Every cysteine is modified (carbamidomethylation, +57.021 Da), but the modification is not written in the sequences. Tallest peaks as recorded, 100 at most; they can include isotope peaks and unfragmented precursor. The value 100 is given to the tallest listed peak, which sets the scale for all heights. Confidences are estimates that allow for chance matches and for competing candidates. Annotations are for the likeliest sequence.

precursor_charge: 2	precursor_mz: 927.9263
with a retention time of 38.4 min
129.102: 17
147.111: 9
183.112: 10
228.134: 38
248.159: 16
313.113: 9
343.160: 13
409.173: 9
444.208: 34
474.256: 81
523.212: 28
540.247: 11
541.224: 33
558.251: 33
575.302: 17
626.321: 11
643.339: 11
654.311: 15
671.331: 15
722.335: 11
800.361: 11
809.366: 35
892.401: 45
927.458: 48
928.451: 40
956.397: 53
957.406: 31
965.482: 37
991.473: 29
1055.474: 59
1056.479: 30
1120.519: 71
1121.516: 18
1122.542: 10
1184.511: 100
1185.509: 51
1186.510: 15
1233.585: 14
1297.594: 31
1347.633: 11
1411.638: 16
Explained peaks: 147.111 y1 +K, 248.159 y2 +T, 474.256 y4 +PE, 575.302 y5 +T, 722.335 y6 +M(ox), 809.366 y7 +S, 956.397 y8 +M(ox), 1055.474 y9 +V, 1184.511 y10 +E, 1297.594 y11 +I, 1411.638 y12 +N, 228.134 b2 +LN, 343.160 b3 +D, 444.208 b4 +T, 558.251 b5 +N, 671.331 b6 +I, 129.102 y1-H2O, 892.401 y8-CH4SO, 991.473 y9-CH4SO, 1120.519 y10-CH4SO, 1347.633 y12-CH4SO, 541.224 b5-NH3, 654.311 b6-NH3, 643.339 a6, 957.406 y8 isotope, 1056.479 y9 isotope, 1121.516 y10-CH4SO isotope, 1185.509 y10 isotope, 1186.510 y10 2nd isotope
Top candidate: LNDTNIEVM(ox)SM(ox)TPETK, 0.99
Modifications: oxidation on M9 and oxidation on M11
Theoretical neutral mass: 1853.8387 Da
Share of listed intensity explained: 80%
Bond coverage: 13 of 15
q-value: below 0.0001
From protein: Proteasome subunit alpha type (100114609, A0A7M7QGY6)
Protein positions: 210-225
Species: Nasonia vitripennis
Residues whose order the peaks leave open: L1-N2, P13-E14

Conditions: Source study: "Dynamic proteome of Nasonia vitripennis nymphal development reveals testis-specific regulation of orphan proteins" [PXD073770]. Source species: Nasonia vitripennis. The protease used was trypsin. Tandem mass spectra were obtained on Q Exactive HF.